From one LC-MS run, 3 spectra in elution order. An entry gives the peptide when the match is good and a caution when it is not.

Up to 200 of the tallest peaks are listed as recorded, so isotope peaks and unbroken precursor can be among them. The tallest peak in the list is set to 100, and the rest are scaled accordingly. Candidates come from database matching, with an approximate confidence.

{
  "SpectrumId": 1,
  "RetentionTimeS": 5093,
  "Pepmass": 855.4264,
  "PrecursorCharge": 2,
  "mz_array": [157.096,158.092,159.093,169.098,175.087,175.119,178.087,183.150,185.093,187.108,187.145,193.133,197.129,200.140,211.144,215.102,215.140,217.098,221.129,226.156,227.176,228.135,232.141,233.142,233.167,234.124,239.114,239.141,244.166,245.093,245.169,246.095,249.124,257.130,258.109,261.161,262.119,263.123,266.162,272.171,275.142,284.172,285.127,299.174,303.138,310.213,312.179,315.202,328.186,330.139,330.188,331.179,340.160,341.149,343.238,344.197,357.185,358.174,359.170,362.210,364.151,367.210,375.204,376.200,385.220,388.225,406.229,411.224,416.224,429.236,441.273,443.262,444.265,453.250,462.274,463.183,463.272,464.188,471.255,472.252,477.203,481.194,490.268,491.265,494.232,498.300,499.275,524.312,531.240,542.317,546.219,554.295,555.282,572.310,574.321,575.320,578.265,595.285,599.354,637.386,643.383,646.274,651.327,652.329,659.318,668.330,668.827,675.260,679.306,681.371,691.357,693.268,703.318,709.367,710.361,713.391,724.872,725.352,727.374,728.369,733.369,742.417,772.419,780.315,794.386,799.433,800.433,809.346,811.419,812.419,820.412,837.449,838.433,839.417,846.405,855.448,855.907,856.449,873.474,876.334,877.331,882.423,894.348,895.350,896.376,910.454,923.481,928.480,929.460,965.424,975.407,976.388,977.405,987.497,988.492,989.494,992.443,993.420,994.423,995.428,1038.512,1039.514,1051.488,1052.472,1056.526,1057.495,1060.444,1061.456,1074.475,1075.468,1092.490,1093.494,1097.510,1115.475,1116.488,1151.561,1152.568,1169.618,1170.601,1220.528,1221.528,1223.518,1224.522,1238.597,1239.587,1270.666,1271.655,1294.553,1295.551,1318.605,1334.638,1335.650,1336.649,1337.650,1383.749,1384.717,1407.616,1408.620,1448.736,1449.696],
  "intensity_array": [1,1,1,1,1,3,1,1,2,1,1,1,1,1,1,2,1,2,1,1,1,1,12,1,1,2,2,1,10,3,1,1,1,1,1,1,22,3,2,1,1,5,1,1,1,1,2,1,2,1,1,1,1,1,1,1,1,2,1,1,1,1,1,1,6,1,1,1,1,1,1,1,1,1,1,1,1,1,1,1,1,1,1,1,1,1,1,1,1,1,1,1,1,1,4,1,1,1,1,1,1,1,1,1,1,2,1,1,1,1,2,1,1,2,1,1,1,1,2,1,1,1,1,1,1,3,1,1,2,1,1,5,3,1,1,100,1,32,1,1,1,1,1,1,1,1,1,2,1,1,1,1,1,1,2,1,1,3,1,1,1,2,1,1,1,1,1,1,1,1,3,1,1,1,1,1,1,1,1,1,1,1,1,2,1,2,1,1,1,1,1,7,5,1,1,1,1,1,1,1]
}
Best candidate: FNIPSYDTQ(+0.98)SNVVPK, 55%; or FNIPSYDTQSN(+0.98)VVPK, 40%
The doubt is over which residue is modified.
Protein: Arylphorin (733005, Q1HPP4)
Position in protein: 688-702
Identified fragments, taking the likeliest candidate:
244.17,y2
343.24,y3
643.38,y6
772.42,y7
873.47,y8
988.49,y9
1151.56,y10
1238.60,y11
1335.65,y12
668.33,y12 2+
1448.74,y13
724.87,y13 2+
262.12,b2
375.20,b3
472.25,b4
226.16,y2-H2O
1318.61,y12-NH3
659.32,y12-H2O 2+
245.09,b2-NH3
358.17,b3-NH3
234.12,a2
444.27,a4
463.18,int PSYD
245.17,y2 13C
246.10,b2-NH3 13C
263.12,b2 13C
464.19,int PSYD 13C
668.83,y12 2+ 13C
989.49,y9 13C
1152.57,y10 13C
1336.65,y12 13C
1337.65,y12 13C2

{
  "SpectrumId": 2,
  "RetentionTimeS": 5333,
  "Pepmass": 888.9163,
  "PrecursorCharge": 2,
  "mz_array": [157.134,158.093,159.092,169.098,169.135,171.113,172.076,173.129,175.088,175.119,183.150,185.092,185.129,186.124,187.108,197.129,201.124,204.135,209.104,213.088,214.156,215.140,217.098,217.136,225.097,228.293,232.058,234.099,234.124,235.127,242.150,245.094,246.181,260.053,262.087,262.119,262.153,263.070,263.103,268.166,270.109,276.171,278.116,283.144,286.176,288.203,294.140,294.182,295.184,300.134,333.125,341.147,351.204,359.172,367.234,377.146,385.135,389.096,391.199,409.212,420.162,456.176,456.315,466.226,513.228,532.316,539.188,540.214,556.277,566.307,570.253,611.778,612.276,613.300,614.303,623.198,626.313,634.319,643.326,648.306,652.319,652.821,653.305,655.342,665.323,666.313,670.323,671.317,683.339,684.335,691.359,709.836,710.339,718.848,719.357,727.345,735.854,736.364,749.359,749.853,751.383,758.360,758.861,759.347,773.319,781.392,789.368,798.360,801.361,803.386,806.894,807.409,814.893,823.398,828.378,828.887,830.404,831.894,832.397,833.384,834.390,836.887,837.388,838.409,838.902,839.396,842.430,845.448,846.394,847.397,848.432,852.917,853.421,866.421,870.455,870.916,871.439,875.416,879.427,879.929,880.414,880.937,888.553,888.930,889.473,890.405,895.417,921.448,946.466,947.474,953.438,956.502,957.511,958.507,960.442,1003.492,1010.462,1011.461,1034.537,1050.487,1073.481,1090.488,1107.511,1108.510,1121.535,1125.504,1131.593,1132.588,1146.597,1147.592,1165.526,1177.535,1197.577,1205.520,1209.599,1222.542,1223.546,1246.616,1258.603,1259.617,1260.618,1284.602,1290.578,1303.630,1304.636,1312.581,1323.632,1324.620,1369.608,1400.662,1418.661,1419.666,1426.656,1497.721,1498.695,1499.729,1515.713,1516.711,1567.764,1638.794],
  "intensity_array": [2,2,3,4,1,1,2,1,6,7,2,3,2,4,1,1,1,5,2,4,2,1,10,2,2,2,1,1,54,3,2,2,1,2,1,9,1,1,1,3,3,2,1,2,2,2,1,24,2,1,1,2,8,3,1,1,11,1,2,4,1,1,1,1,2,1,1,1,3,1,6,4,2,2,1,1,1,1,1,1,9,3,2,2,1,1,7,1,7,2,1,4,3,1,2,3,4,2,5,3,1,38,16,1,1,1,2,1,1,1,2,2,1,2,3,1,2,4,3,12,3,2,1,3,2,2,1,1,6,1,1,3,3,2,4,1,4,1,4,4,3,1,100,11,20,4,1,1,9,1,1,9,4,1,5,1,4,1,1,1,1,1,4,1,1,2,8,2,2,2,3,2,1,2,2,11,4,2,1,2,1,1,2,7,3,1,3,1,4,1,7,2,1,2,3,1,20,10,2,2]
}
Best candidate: NFPDGDK(+57.02)LYNFDFK, 75%; or something else, 25%
Identified fragments:
294.18,y2
409.21,y3
556.28,y4
670.32,y5
833.38,y6
946.47,y7
1131.59,y8
1246.62,y9
1303.63,y10
652.32,y10 2+
1418.66,y11
709.84,y11 2+
1515.71,y12
758.36,y12 2+
831.89,y13 2+
262.12,b2
359.17,b3
1107.51,b9
276.17,y2-H2O
391.20,y3-H2O
1400.66,y11-H2O
1498.70,y12-NH3
749.36,y12-H2O 2+
245.09,b2-NH3
1090.49,b9-NH3
234.12,a2
185.09,int PD-CO
213.09,int PD
263.10,int FD
270.11,int PDG
278.12,int YN
377.15,int NFD
385.14,int PDGD
570.25,int PDGDK(+57.02)
683.34,int PDGDK(+57.02)L
235.13,a2 13C
295.18,y2 13C
652.82,y10 2+ 13C
710.34,y11 2+ 13C
758.86,y12 2+ 13C
832.40,y13 2+ 13C
834.39,y6 13C
947.47,y7 13C
1108.51,b9 13C
1132.59,y8 13C
1304.64,y10 13C
1419.67,y11 13C
1516.71,y12 13C

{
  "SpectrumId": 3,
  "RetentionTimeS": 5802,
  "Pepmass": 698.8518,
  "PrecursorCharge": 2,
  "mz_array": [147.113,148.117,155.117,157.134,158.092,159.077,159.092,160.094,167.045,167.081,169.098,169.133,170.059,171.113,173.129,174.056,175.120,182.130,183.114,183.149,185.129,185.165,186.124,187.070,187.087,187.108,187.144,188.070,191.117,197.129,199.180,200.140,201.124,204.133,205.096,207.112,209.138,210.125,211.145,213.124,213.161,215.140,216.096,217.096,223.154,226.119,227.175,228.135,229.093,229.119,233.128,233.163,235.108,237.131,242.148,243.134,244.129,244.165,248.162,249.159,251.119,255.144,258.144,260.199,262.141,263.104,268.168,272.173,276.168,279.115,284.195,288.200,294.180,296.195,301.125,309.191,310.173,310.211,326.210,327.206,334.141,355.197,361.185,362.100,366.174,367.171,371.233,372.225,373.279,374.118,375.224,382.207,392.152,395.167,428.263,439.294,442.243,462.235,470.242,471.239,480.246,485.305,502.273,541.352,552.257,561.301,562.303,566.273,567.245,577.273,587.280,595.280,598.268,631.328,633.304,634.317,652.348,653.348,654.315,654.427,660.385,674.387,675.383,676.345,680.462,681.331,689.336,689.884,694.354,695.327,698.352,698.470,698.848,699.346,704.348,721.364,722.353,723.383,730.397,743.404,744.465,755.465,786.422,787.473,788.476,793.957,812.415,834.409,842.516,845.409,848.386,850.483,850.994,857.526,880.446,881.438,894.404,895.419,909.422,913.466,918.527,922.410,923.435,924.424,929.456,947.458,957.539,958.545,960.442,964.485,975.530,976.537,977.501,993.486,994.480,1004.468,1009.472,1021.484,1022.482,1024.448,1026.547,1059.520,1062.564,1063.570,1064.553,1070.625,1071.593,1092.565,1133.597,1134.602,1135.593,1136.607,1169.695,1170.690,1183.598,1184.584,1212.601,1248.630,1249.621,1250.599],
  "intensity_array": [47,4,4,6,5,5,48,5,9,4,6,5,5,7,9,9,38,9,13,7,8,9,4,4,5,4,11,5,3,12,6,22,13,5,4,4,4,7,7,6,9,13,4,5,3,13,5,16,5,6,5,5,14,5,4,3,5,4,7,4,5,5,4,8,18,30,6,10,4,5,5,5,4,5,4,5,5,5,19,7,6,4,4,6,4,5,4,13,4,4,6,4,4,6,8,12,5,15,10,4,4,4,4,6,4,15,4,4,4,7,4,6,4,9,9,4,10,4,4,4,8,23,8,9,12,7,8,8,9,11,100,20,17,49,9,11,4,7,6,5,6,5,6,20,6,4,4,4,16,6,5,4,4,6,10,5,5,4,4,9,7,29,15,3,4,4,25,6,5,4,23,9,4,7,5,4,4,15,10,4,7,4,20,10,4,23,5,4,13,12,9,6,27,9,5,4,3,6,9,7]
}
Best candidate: FDASGMLLVTADR picked at isotope +1, 99%
Order taken from the database: G5-M6, A11-D12
Identified fragments:
175.12,y1
361.19,y3
462.24,y4
561.30,y5
674.39,y6
787.47,y7
975.53,y9
1062.56,y10
1133.60,y11
1248.63,y12
263.10,b2
334.14,b3
158.09,y1-NH3
235.11,a2
698.35,precursor 2+
562.30,y5 13C
698.85,precursor 2+ 13C
788.48,y7 13C
976.54,y9 13C
1063.57,y10 13C
1134.60,y11 13C

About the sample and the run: The sample under study is from Bombyx mori. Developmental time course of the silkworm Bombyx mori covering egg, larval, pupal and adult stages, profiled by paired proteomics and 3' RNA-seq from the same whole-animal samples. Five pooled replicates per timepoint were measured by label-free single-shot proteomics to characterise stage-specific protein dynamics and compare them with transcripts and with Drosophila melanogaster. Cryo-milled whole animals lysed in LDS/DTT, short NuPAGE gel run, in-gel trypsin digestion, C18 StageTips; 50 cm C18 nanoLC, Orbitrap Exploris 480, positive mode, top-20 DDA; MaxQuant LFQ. Recorded for this sample: material: whole animal; time: pupa, day 3 post-pupation; stage: pupa. The peptides come from proteins digested with trypsin. These are HCD spectra acquired on Orbitrap Exploris 480.